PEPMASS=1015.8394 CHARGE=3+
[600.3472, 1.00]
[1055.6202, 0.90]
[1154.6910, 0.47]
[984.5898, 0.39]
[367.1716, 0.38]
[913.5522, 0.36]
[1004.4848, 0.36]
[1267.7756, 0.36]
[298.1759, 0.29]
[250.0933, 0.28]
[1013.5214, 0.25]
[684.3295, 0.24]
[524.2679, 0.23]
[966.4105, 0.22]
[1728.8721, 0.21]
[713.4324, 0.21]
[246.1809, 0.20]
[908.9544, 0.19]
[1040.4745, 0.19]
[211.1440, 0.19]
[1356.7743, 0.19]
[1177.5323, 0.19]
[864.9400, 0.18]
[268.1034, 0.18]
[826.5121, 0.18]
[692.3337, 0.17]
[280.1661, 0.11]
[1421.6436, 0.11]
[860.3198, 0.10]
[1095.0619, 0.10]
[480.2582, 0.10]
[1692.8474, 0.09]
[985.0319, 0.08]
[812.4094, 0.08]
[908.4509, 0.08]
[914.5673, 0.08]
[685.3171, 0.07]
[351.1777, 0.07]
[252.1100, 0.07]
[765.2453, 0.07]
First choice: NH(+15.99)VLETFYPISPIIDLHEC(+57.02)NIYDVK
Confidence: 40%
Close rivals: something else - 60%
What each peak is: 246.1809 is y2+, 524.2679 is y4+, 1040.4745 is y8+, 1177.5323 is y9+, 1728.8721 is y14+, 864.9400 is y14++, 908.4509 is y15++, 1013.5214 is y17++, 1095.0619 is y18++, 268.1034 is b2+, 367.1716 is b3+, 480.2582 is b4+, 250.0933 is b2-H2O+, 692.3337 is b6-H2O+, 812.4094 is b14-NH3++, 280.1661 is int PIS-H2O, 298.1759 is int PIS

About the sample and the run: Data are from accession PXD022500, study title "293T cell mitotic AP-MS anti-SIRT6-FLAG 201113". Sample from Homo sapiens. Sample conditions: strain: HEK293T; material: cells; treatment: paclitaxel (mitotic arrest); time: mitosis; medium: DMEM with 10% fetal bovine serum; extract: anti-FLAG immunoprecipitation, in-gel digest. Digest: trypsin. Tandem mass spectra were obtained on Q Exactive HF by means of HCD fragmentation.